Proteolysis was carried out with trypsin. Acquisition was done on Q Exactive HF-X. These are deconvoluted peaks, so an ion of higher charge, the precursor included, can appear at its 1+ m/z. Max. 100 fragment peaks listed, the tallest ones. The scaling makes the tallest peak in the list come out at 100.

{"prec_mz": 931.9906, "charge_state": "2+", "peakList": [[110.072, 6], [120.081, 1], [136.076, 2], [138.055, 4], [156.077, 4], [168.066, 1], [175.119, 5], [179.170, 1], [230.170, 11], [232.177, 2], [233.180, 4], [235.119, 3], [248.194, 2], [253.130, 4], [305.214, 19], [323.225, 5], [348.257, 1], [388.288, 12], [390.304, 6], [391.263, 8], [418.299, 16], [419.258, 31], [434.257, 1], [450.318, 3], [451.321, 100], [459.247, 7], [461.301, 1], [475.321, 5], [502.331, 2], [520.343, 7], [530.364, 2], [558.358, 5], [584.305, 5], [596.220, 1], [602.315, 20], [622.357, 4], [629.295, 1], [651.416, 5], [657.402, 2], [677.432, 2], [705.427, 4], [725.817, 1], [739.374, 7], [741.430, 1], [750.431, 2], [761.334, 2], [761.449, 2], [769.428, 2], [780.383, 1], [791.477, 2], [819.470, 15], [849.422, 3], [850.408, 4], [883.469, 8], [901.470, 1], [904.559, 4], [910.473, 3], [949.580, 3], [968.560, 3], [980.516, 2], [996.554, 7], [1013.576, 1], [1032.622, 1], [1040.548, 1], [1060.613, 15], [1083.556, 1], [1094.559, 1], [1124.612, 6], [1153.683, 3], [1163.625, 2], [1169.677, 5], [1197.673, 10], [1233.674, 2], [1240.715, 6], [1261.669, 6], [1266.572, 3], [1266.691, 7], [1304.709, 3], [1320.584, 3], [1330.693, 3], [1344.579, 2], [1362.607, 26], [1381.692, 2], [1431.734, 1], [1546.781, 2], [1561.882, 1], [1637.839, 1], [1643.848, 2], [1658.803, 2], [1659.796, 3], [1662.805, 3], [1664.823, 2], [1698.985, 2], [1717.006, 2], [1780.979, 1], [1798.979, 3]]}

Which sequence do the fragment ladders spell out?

Converting the precursor at m/z 931.9906 (2+) to neutral mass gives 1861.967 Da.

From the C-terminus, the y series, with water plus one proton (19.018) as its origin:
y1 451.321: +432.303 = K(+304.21)
y2 602.315: +150.994 = C(+47.98)
y3 739.374: +137.059 = H
y5 980.516: +241.142 = possibly L/I + Q (order not shown)
y6 1094.559: +114.043 = N
Subtract the last y ion from the whole peptide (MH+): 768.41 = residues left unassigned

The b ions, taken from the N-terminus, build up from a proton (1.007):
b1 418.299: +417.292 = L/I with the terminal +304.21
b2 475.321: +57.022 = G
b3 622.357: +147.036 = M(+15.99)
b4 769.428: +147.071 = F
b5 883.469: +114.041 = N
b6 996.554: +113.085 = L/I
b7 1124.612: +128.058 = Q
b8 1261.669: +137.057 = H
Last b -> MH+ - H2O (whole peptide): 583.29 = residues left unassigned

Matched to (+304.21)-LGM(+15.99)FNIQHC(+47.98)K(+304.21), 1861.968 Da calc. The ladders do not distinguish L from I.

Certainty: high, 90%
Fragment annotation:
| m/z | ion |
|---|---|
| 110.072 | imm(H) |
| 120.081 | imm(F) |
| 305.214 | whole tag |
| 390.304 | a1 |
| 418.299 | b1 |
| 451.321 | y1 |
| 475.321 | b2 |
| 558.358 | b3-CH4SO |
| 584.305 | y2-H2O |
| 602.315 | y2 |
| 622.357 | b3 |
| 705.427 | b4-CH4SO |
| 739.374 | y3 |
| 741.430 | a4 |
| 769.428 | b4 |
| 819.470 | b5-CH4SO |
| 849.422 | y4-H2O |
| 850.408 | y4-NH3 |
| 883.469 | b5 |
| 968.560 | a6 |
| 980.516 | y5 |
| 996.554 | b6 |
| 1060.613 | b7-CH4SO |
| 1094.559 | y6 |
| 1124.612 | b7 |
| 1197.673 | b8-CH4SO |
| 1233.674 | a8 |
| 1261.669 | b8 |
| 1381.692 | y9-CH4SO |